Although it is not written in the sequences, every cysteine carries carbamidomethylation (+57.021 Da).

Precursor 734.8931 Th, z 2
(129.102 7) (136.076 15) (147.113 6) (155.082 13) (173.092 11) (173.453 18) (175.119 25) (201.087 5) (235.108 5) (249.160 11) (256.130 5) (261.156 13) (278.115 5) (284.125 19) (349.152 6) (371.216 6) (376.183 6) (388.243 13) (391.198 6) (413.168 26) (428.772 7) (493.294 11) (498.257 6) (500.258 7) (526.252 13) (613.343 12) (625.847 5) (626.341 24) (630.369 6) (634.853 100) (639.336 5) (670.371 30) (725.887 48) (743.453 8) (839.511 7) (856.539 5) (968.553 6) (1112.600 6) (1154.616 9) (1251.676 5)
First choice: EAPGEEIILEGRR, probability 0.99
Modified residues: none | Chemical formula: C62H105N19O22 | Calculated mass: 1467.7682 Da | Precursor error: +2.4 ppm | Share of listed intensity explained: 79% | Cleavages seen: 8 of 12 | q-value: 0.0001 | Organism: Fusobacterium nucleatum | Observed mass: 1467.772 Da
Explained peaks:
155.082: PG internal
173.092: a2
175.119: y1
201.087: b2
284.125: PGE internal
371.216: y3-NH3
388.243: y3
413.168: PGEE internal
428.772: y7^2+
493.294: y8^2+
500.258: y4-NH3
526.252: PGEEI internal
613.343: y5-NH3
625.847: y11-H2O^2+
626.341: y11-NH3^2+
630.369: y5
634.853: y11^2+
639.336: PGEEII internal
670.371: y12^2+
725.887: precursor-H2O^2+
743.453: y6
839.511: y7-NH3
856.539: y7
968.553: y8-NH3
1154.616: y10-NH3
1251.676: y11-NH3

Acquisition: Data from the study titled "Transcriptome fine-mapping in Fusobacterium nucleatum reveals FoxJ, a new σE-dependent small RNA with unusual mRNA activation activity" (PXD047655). The specimen is from Fusobacterium nucleatum subsp. nucleatum ATCC 23726. Sample conditions: strain: ATCC 23726; material: cells; genome: NZ_CP028109.1. The digesting enzyme was trypsin. Run on Orbitrap Fusion, fragmented with HCD.